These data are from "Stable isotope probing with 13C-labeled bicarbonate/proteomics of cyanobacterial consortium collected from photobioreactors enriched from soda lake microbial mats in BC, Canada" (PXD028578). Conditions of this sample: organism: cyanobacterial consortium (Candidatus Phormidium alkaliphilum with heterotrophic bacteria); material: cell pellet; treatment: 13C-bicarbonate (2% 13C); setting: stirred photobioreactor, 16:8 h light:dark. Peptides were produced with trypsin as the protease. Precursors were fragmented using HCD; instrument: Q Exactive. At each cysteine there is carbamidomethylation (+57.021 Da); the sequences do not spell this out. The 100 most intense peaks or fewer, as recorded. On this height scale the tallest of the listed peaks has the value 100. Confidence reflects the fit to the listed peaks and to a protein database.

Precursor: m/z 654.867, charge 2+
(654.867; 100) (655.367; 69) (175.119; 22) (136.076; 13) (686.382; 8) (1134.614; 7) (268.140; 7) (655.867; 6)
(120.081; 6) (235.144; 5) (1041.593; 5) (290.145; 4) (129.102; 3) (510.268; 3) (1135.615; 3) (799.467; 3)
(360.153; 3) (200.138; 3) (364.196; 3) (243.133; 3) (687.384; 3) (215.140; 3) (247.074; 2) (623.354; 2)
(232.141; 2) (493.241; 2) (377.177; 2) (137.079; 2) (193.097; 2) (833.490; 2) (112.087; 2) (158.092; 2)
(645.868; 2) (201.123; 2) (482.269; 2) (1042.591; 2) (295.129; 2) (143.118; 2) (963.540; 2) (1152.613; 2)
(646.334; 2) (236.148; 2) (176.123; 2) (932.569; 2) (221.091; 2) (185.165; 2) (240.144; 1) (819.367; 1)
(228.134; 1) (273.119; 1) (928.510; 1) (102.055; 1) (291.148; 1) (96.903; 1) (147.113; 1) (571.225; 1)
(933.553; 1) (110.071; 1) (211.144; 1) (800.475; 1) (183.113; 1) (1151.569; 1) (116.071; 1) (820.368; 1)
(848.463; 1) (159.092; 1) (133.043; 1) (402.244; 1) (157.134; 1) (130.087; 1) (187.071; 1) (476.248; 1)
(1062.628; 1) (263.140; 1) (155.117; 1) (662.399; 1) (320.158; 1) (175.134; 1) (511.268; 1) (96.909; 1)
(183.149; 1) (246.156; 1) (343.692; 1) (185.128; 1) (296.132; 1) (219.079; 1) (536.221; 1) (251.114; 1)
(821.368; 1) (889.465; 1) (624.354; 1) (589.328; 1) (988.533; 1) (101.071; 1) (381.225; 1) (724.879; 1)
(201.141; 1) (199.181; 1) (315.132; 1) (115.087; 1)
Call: [Gln->pyro-Glu]-QRLELPIVSDR
Estimated confidence: firm, 99%
Not ruled out: none found
Mods: cyclisation to pyroglutamate on the N-terminus
Formula: C57H97N17O18
Theoretical neutral mass: 1307.7197 Da
Backbone bonds with an ion: 9 of 10
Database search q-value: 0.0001
Measured neutral mass: 1307.719 Da
Ions assigned: 101.071 (Imm-Q), 102.055 (Imm-E), 112.087 (Imm-R-NH3), 158.092 (y1-NH3), 175.119 (y1), 176.123 (y1 M+1), 183.149 (int(LP-CO)), 211.144 (int(LP)), 215.140 (int(LE-CO)), 240.144 (a2), 243.133 (int(LE)), 251.114 (b2-NH3), 268.140 (b2), 273.119 (y2-NH3), 290.145 (y2), 291.148 (y2 M+1), 343.692 (y6²⁺), 360.153 (y3-NH3), 364.196 (b3-NH3), 377.177 (y3), 381.225 (b3), 476.248 (y4), 482.269 (a4), 493.241 (b4-NH3), 510.268 (b4), 511.268 (b4 M+1), 589.328 (y5), 623.354 (b5), 624.354 (b5 M+1), 645.868 (parent-H2O²⁺), 654.867 (parent²⁺), 655.367 (parent²⁺ M+1), 655.867 (parent²⁺ M+2), 686.382 (y6), 687.384 (y6 M+1), 799.467 (y7), 800.475 (y7 M+1), 833.490 (b7), 928.510 (y8), 1041.593 (y9), 1042.591 (y9 M+1), 1134.614 (b10), 1135.615 (b10 M+1)